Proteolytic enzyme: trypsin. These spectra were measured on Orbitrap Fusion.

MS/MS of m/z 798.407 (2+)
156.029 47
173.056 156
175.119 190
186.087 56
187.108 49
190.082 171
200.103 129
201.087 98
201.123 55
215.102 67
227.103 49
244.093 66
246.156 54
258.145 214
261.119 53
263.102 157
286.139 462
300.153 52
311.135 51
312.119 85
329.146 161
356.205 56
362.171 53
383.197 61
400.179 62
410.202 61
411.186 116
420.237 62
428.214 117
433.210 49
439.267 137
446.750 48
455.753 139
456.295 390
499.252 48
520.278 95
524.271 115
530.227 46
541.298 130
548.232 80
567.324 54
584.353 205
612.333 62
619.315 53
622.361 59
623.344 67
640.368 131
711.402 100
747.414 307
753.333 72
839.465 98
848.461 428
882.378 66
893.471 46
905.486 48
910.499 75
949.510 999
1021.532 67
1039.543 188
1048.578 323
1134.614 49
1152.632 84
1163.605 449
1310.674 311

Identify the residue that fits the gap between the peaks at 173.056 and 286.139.
gap=113.083; residue=leucine or isoleucine (L/I); residue mass=113.084

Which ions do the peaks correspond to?
y1 +R (175.12), y2 +A (246.16), y4 +PL (456.30), y5 +Q (584.35), y6 +Y (747.41), y7 +T (848.46), y8 +T (949.51), y9 +V (1048.58), y10 +D (1163.61), y11 +F (1310.67), b2 +DG (173.06), b3 +I (286.14), b4 +F (433.21), b5 +D (548.23), y4-NH3 (439.27), y5-NH3 (567.32), b5-H2O (530.23), a3 (258.15), internal-DV-CO (187.11), internal-VT (201.12), internal-DV (215.10), internal-FD (263.10), internal-FDV (362.17)

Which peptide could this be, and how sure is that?
DGIFDVTTYQPLAR [0.99]
Probably mixed in: QAEVIVAQAELIAANG, charge 2, m/z 798.94; its peaks: y2 (190.08), b2 (200.10), y3 (261.12), b3 (329.15), b4 (428.21), b5 (541.30), b6 (640.37), b7 (711.40), b8 (839.47), b9 (910.50), b10 (1039.54), b11 (1152.63)